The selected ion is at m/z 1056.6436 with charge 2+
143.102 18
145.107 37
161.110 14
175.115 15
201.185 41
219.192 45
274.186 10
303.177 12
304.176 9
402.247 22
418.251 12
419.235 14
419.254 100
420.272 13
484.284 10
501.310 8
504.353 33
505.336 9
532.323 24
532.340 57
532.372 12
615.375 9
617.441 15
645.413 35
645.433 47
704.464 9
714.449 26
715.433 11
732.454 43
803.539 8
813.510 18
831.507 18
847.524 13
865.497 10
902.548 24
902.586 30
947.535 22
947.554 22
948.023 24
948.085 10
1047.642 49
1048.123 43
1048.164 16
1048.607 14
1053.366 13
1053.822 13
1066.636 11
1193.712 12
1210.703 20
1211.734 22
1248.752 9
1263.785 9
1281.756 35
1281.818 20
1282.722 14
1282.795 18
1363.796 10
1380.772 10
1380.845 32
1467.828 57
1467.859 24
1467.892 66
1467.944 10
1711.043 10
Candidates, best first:
1) [+304.2054]-NLLSVAYK[+304.2054]NVVGAR | high
Explained intensity: 47%; Bond coverage: 10 of 13; Precursor neutral mass: 2111.273 Da
Fragment assignments: y3 at 303.177 | y4 at 402.247 | b1 at 419.254 | y5-NH3 at 484.284 | y5 at 501.310 | a2 at 504.353 | b2 at 532.340 | b3 at 645.433 | a4 at 704.464 | b4-H2O at 714.449 | b4-NH3 at 715.433 | b4 at 732.454 | b5-H2O at 813.510 | y13^2 at 847.524 | b6 at 902.548 | y7 at 1047.642 | parent-NH3^2 at 1048.123 | b7-NH3 at 1048.607 | y8-NH3 at 1193.712 | y8 at 1210.703 | y9 at 1281.756 | y10-NH3 at 1363.796 | y10 at 1380.845 | y11 at 1467.859 | b10 at 1711.043

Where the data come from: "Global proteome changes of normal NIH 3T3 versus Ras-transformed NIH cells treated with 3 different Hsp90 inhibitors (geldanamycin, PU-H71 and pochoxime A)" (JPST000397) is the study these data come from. The sample was sourced from Mus musculus. Conditions of this sample: material: cultured fibroblast cells; time: 24 h treatment; medium: DMEM with 10% fetal bovine serum; mixed in run: normal NIH-3T3 and Ras-transformed NIH-3T3 cells treated with vehicle (DMSO), geldanamycin, PU-H71 or pochoxime A. Protease for the digest: trypsin. Run on TripleTOF 5600.